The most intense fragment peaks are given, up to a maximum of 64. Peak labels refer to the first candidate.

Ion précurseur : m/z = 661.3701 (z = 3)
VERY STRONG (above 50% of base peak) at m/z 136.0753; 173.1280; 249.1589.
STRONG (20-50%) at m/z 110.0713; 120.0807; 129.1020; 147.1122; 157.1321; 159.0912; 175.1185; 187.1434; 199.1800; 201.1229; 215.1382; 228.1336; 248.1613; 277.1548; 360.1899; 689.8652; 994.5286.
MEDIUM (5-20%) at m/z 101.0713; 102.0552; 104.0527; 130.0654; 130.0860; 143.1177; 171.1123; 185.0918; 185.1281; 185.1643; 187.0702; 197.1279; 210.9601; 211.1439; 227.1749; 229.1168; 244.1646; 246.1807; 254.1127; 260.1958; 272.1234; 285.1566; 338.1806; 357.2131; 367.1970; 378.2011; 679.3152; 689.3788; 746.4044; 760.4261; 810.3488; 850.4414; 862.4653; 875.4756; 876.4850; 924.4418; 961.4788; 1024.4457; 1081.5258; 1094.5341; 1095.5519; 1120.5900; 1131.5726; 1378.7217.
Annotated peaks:
* 147.1122 = y1 +K
* 248.1613 = y2 +T
* 689.3788 = y6
* 760.4261 = y7 +A
* 994.5286 = y9 +PH
* 1378.7217 = y13
* 689.8652 = y13(2+)
* 746.4044 = y14(2+) +L
* 277.1548 = b2 +YI
* 378.2011 = b3 +T
* 875.4756 = b8
* 129.1020 = y1-H2O
* 130.0860 = y1-NH3
* 360.1899 = b3-H2O
* 249.1589 = a2
* 254.1127 = int(PSS-H2O)
* 272.1234 = int(PSS)
* 101.0713 = immonium Q
* 110.0713 = immonium H
* 136.0753 = immonium Y
Putative peptide: YITLLPSSLPHAVVQDTK [0.99]
Formula: C91H148N22O27
Intensity explained: 44%
Cleavages seen: 10 of 17
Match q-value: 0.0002
Protein: Cytochrome P450 2C44 (Cyp2c23, E9Q5K4)
Position in protein: 362-379
Taxon: Mus musculus
Measured neutral mass: 1981.088 Da
Stretches of unproven order: Y1-I2, P6-S8, P10-H11, V13-D16

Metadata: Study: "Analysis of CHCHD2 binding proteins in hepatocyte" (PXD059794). The sample was sourced from Mus musculus. The sample: material: primary hepatocytes; genotype: overexpression of human CHCHD2 (adenovirus); extract: co-immunoprecipitation eluate. Proteolysis was carried out with trypsin. Measurements were performed with Q Exactive HF as the instrument.